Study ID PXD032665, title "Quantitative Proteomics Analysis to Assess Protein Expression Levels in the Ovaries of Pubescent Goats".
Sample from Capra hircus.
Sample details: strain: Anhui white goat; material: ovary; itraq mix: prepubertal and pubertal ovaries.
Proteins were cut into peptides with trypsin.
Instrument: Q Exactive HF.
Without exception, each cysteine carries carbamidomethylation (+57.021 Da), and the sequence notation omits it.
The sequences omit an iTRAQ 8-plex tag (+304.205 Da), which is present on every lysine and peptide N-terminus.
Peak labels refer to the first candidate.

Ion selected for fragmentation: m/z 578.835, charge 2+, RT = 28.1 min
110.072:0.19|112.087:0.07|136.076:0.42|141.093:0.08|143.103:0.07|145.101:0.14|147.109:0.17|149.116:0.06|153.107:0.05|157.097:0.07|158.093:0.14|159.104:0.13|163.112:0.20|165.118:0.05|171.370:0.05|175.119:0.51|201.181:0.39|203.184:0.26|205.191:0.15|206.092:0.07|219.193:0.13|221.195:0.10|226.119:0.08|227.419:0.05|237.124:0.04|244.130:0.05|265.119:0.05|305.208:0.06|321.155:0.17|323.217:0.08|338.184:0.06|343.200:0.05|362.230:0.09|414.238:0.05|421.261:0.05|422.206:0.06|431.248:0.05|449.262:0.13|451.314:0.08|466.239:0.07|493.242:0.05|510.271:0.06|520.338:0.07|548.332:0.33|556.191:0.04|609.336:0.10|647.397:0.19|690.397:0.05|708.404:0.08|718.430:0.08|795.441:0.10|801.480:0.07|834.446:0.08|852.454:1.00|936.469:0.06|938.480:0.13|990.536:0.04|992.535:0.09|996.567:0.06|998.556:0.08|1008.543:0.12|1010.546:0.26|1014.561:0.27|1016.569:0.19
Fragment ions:
175.119  y1+ +R
338.184  y2+ +Y
510.271  y4+ +AT
609.336  y5+ +V
708.404  y6+ +V
795.441  y7+ +S
362.230  b1+ +G
449.262  b2+ +S
548.332  b3+ +V
647.397  b4+ +V
718.430  b5+ +A
158.093  y1-NH3+
321.155  y2-NH3+
422.206  y3-NH3+
493.242  y4-NH3+
690.397  y6-H2O+
431.248  b2-H2O+
801.480  b6-H2O+
520.338  a3+
112.087  immonium R-NH3
136.076  immonium Y
Sequence: GSVVATYR - 0.99
Modifications: only the fixed ones
Chemical formula: C44[13C]7H85N14[15N]O15
Matched intensity: 34%
Bonds covered: 7 of 7
Observed mass: 1155.655 Da